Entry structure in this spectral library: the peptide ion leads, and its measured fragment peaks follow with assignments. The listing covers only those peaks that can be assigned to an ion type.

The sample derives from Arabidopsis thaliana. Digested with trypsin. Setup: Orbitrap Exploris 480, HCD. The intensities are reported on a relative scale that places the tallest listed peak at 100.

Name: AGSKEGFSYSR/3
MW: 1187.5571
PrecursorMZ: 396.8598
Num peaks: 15
120.079 91 F immonium
129.065 27 b2
136.074 93 Y immonium
158.091 17 y1-NH3
175.117 72 y1
216.130 25 SK internal
245.122 22 y2-NH3
262.148 76 y2
425.210 59 y3
487.233 18 y8++
512.241 100 y4
659.303 18 y5
716.325 81 y6
827.359 24 y7-H2O
845.368 92 y7
Posterior probability: 0.99

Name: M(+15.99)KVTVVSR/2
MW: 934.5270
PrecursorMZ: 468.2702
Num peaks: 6
175.116 22 y1
212.136 49 b2-CH4SO
262.148 27 y2
375.200 33 b3
561.326 92 y5
660.393 100 y6
Posterior probability: 0.99

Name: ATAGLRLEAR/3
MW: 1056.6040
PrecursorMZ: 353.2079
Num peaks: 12
129.064 13 AG internal
145.095 36 a2
155.080 21 b2-H2O
158.090 9 y1-NH3
173.089 21 b2
175.117 28 y1
246.153 52 y2
407.742 60 y7++
443.261 100 y8++
488.275 14 y4
493.785 54 y9++
797.449 17 y7-NH3
Posterior probability: 0.99